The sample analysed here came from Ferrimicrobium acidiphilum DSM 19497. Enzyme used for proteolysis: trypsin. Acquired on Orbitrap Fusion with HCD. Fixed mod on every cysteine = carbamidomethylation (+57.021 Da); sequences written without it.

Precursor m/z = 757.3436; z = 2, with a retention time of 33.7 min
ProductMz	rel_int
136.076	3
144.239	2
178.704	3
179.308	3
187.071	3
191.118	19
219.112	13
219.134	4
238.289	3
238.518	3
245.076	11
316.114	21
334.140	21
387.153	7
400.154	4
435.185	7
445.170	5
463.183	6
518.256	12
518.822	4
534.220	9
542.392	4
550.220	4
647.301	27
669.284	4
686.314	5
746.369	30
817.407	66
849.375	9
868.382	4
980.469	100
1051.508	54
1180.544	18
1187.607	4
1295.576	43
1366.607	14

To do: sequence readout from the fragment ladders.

Precursor record: m/z 757.3436 | charge 2+ | neutral mass 1512.673 Da.

The y series goes from the C-terminus, and its starting value is water plus a proton (19.018):
y ion 518.256: +499.238 = residues not identified by this step
y ion 647.301: +129.045 = E
y ion 746.369: +99.068 = V
y ion 817.407: +71.038 = A
y ion 980.469: +163.062 = Y
y ion 1051.508: +71.039 = A
y ion 1180.544: +129.036 = E
y ion 1295.576: +115.032 = D
y ion 1366.607: +71.031 = A
Beyond the last y ion, up to the whole peptide (MH+): 147.07 = F

b ions in order from the N-terminus, measured from a proton (1.007):
b2 219.112: +218.105 = a gap that may be A + F (this step gives no order)
b3 334.140: +115.028 = D
b4 463.183: +129.043 = E
b5 534.220: +71.037 = A

These steps get as far as FADEAYAVE[gap 499.238], leaving the gaps open.

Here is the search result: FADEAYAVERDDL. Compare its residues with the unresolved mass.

The gap of 499.238 is RDDL, calculated 499.239.
The peptide's calculated mass is 1512.673 Da.

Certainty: very strong
Fragment matches:
mz,ion
518.256,y4
647.301,y5
746.369,y6
817.407,y7
980.469,y8
1051.508,y9
1180.544,y10
1295.576,y11
1366.607,y12
219.112,b2
334.140,b3
463.183,b4
534.220,b5
445.170,b4-H2O
849.375,b8-H2O
191.118,a2
435.185,a4
187.071,internal AD
245.076,internal DE
316.114,internal ADE
387.153,internal ADEA
136.076,imm(Y)